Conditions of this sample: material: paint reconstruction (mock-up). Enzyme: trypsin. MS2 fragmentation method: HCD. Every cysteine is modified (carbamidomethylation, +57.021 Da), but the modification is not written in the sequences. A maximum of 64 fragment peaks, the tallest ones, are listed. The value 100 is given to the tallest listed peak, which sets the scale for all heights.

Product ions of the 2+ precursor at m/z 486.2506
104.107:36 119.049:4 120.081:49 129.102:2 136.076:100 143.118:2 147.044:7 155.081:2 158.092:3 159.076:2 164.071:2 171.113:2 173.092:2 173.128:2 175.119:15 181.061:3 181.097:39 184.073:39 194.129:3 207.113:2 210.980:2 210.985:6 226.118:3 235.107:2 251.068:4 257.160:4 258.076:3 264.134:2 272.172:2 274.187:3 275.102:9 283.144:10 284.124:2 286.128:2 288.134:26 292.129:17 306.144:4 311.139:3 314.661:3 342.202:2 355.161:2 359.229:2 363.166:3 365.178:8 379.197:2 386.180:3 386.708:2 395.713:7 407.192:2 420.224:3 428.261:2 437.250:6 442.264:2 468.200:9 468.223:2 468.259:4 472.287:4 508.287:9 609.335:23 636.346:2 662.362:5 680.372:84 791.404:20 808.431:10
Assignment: YQATAYVR [near certain, 99%]
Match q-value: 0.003
Protein: Vitellogenin-1 (VTG1, P87498)
Protein positions: 1458-1465
Neutral mass: 970.487 Da
Specificity: one end was not made by the enzyme
Order taken from the database: none
Fragment matches: 175.12 y1, 274.19 y2, 437.25 y3, 508.29 y4, 609.34 y5, 680.37 y6, 808.43 y7, 292.13 b2, 363.17 b3, 158.09 y1-NH3, 257.16 y2-NH3, 420.22 y3-NH3, 662.36 y6-H2O, 791.40 y7-NH3, 395.71 y7-H2O(2+), 275.10 b2-NH3, 264.13 a2, 155.08 int. AT-H2O, 173.09 int. AT, 207.11 int. AY-CO, 235.11 int. AY, 407.19 int. ATAY, 136.08 Y immonium